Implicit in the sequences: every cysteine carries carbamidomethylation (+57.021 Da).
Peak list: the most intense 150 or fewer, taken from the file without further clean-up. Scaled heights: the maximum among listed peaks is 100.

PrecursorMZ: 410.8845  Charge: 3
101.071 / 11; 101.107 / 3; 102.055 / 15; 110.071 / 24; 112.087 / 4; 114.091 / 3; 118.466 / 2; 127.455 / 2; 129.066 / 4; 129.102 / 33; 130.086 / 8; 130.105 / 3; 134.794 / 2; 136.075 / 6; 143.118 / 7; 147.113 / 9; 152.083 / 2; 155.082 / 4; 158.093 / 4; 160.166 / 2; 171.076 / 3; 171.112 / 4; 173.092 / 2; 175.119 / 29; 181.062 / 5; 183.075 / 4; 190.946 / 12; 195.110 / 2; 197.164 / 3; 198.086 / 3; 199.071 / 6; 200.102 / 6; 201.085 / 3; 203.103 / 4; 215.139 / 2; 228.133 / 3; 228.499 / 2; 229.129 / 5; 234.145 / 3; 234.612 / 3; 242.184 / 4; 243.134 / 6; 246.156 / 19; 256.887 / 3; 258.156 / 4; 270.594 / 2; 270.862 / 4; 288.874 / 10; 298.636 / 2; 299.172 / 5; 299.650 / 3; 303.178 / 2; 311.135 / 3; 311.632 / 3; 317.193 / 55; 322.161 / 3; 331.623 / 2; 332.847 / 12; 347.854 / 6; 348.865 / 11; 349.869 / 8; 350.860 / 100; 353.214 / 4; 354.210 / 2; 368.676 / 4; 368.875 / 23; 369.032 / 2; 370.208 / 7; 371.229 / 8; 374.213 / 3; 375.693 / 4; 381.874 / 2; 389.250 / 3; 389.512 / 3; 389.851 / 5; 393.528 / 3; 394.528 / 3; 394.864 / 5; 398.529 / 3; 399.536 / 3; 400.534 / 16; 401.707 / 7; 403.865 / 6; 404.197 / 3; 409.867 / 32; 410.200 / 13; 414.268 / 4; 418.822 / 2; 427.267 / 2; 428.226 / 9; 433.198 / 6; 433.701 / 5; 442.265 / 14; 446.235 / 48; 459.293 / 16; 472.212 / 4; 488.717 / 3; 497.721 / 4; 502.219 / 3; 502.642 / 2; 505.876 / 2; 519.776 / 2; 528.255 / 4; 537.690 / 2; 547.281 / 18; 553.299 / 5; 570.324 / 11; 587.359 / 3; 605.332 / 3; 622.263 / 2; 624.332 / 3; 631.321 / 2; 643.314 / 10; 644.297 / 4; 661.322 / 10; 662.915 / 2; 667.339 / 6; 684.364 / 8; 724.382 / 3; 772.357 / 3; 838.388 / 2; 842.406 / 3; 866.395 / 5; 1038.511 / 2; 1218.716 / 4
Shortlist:
#1 KLEAQNTEAAR (prob. 99%)
Molecular formula: C50H87N17O19
Mass error: -3.8 ppm
Bond coverage: 9 of 10
Precursor neutral mass: 1229.632 Da
Residues the ladder does not order: K1-L2
Peak assignments:
* 101.071 = immonium Q
* 101.107 = a1
* 102.055 = immonium E
* 112.087 = immonium R-NH3
* 158.093 = y1-NH3
* 175.119 = y1
* 229.129 = y2-NH3
* 242.184 = b2
* 246.156 = y2
* 317.193 = y3
* 322.161 = y6-H2O++
* 353.214 = b3-H2O
* 371.229 = b3
* 414.268 = a4
* 428.226 = y4-H2O
* 442.265 = b4
* 446.235 = y4
* 547.281 = y5
* 553.299 = b5-NH3
* 570.324 = b5
* 643.314 = y6-H2O
* 644.297 = y6-NH3
* 661.322 = y6
* 667.339 = b6-NH3
* 684.364 = b6
* 772.357 = y7-NH3
* 842.406 = y8-H2O
* 1038.511 = b10-H2O

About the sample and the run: The sample originates from Homo sapiens. The protease used was trypsin. Method used for fragmentation: HCD.